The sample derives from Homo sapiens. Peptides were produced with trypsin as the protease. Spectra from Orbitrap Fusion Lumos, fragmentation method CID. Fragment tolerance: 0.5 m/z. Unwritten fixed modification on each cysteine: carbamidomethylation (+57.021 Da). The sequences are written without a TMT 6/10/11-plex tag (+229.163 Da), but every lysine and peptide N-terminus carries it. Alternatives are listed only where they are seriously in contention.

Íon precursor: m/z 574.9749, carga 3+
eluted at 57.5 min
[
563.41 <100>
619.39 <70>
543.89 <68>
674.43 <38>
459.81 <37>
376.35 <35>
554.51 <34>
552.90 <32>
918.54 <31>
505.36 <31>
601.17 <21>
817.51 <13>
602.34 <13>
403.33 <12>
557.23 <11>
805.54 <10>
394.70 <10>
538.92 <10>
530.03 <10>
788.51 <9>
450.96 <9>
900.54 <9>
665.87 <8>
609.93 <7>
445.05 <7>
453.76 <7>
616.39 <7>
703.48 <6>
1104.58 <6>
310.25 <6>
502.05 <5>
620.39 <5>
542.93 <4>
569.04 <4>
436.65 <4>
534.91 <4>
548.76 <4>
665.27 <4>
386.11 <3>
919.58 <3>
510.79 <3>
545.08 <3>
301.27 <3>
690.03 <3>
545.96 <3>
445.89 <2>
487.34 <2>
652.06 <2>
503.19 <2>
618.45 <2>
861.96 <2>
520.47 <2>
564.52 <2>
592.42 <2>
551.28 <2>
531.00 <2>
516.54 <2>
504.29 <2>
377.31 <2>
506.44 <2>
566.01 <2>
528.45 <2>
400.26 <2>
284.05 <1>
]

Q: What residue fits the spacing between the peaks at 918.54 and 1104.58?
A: The match is tryptophan (W): gap 186.04, residue mass 186.08.

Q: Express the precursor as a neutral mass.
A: Using (m/z − 1.00728) × 3, the mass is 1721.903 Da.

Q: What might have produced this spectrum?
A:
  EGSLSNTWNEK 99%

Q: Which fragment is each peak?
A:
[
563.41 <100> ?
619.39 <70> y3
543.89 <68> b8-H2O++
674.43 <38> b10++
459.81 <37> b7++
376.35 <35> y1
554.51 <34> y7++
552.90 <32> b8++
918.54 <31> b7
505.36 <31> y2
601.17 <21> ?
817.51 <13> b6
602.34 <13> ?
403.33 <12> y4++
557.23 <11> ?
805.54 <10> y4
394.70 <10> ?
538.92 <10> ?
530.03 <10> ?
788.51 <9> y4-NH3
450.96 <9> b7-H2O++
900.54 <9> b7-H2O
665.87 <8> ?
609.93 <7> b9++
445.05 <7> ?
453.76 <7> y5++
616.39 <7> b4
703.48 <6> b5
1104.58 <6> b8
310.25 <6> y3++
502.05 <5> ?
620.39 <5> y3 M+1
542.93 <4> ?
569.04 <4> parent-H2O+++
436.65 <4> ?
534.91 <4> ?
548.76 <4> ?
665.27 <4> ?
386.11 <3> ?
919.58 <3> b7 M+1
510.79 <3> y6++
545.08 <3> ?
301.27 <3> ?
690.03 <3> ?
545.96 <3> ?
445.89 <2> ?
487.34 <2> y2-H2O
652.06 <2> ?
503.19 <2> ?
618.45 <2> ?
861.96 <2> ?
520.47 <2> ?
564.52 <2> ?
592.42 <2> ?
551.28 <2> ?
531.00 <2> ?
516.54 <2> ?
504.29 <2> ?
377.31 <2> y1 M+1
506.44 <2> y2 M+1
566.01 <2> ?
528.45 <2> ?
400.26 <2> ?
284.05 <1> ?
]

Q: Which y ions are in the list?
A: y1, y2, y3, y4, y5, y6 and y7.

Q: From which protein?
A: Protein lin-9 homolog (LIN9, Q5TKA1), residues 22 to 32.

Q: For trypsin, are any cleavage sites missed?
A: No missed sites.